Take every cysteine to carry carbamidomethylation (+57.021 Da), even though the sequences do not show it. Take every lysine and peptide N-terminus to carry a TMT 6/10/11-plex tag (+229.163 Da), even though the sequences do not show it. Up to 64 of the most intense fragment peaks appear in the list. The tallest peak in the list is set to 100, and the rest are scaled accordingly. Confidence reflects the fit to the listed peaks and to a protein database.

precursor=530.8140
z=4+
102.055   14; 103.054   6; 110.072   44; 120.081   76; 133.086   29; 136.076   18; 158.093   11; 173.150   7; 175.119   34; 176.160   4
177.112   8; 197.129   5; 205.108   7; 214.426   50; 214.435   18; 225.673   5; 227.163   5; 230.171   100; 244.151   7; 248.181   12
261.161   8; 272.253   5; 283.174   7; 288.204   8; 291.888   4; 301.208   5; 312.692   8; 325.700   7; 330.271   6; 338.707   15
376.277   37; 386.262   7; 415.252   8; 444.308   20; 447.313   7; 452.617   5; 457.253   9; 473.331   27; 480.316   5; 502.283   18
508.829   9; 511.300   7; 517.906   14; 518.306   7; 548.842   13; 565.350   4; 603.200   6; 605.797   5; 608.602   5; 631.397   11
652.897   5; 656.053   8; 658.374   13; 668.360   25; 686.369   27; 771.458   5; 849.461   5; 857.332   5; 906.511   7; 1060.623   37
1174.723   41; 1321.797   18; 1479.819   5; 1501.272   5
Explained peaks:
102.055 imm. E
120.081 imm. F
230.171 tag ion
301.208 b1
376.277 y1
415.252 b2
444.308 y4++
473.331 y2
502.283 b3
508.829 y5++
658.374 a5
668.360 b5-H2O
686.369 b5
1060.623 parent++
1174.723 y7
1321.797 y8
Top hit: ANSPSLFGTEGKPK (prob. 99%)
Modified residues: only the fixed ones | Chemical formula: C87[13C]12H161N20[15N]3O27 | Calculated mass: 2119.2246 Da | Precursor error: +1.1 ppm | Matched intensity: 49% | Cleavages seen: 10 of 13 | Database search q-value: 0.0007 | Protein: SH3 domain-containing kinase-binding protein 1 (SH3KBP1, Q96B97) | Location: 585-598 | Taxon: Homo sapiens | Residues the ladder does not order: P4-S5, G8-T9, G11-K12

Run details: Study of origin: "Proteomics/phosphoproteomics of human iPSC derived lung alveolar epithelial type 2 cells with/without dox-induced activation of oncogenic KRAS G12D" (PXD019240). Organism(s): Homo sapiens. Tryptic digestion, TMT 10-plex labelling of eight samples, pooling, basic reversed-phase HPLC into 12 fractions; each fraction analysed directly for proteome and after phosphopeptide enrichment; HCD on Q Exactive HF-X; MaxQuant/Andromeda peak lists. Protease for the digest: trypsin. The spectra were recorded on Q Exactive HF-X. These are deconvoluted peaks, so an ion of higher charge, the precursor included, can appear at its 1+ m/z.